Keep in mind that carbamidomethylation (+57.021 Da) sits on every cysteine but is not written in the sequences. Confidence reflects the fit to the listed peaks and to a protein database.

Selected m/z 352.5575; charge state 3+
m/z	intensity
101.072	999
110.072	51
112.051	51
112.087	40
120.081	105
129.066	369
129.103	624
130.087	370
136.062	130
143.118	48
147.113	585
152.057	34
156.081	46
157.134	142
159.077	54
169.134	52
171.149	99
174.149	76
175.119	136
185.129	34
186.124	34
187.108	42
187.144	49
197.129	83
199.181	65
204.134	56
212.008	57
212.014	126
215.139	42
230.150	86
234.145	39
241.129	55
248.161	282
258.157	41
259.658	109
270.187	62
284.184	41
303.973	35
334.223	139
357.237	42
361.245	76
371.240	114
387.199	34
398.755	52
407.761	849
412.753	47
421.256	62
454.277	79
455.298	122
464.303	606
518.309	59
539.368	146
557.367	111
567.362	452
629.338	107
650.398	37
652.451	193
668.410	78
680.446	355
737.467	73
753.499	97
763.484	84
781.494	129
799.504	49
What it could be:
- GALTRPVLTK | confident
Modifications: none; Share of listed intensity explained: 61%; Bond coverage: 7 of 9; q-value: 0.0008; Taxon: Mus musculus
Peak annotations: 101.072 a2 | 407.761 y7 2+ | 129.103 y1-H2O | 464.303 y8 2+ | 147.113 y1 | 130.087 y1-NH3 | 129.066 b2 | 248.161 y2 | 157.134 int AL-CO | 455.298 y8-H2O 2+ | 371.240 int LTR | 557.367 y5 | 230.150 y2-H2O | 197.129 int PV | 454.277 int TRPV | 361.245 y3 | 398.755 y7-H2O 2+ | 169.134 int PV-CO | 187.144 int LT-CO | 215.139 int LT | 357.237 y6 2+ | 258.157 int TR | 112.087 immonium R-NH3 | 185.129 int AL

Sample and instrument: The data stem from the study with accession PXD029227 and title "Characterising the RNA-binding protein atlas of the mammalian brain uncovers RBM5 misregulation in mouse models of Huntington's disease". Organism of origin: Mus musculus. Experimental condition: material: brain hemisphere dissociated cells; genotype: wild type (R6/2 littermate); treatment: UV cross-linked (254 nm); extract: oligo(dT) pull-down of RNA-bound peptides; method: Q Exactive HF, C18 nanoLC, DDA. Digestion protease: trypsin. Peptide fragmentation: HCD.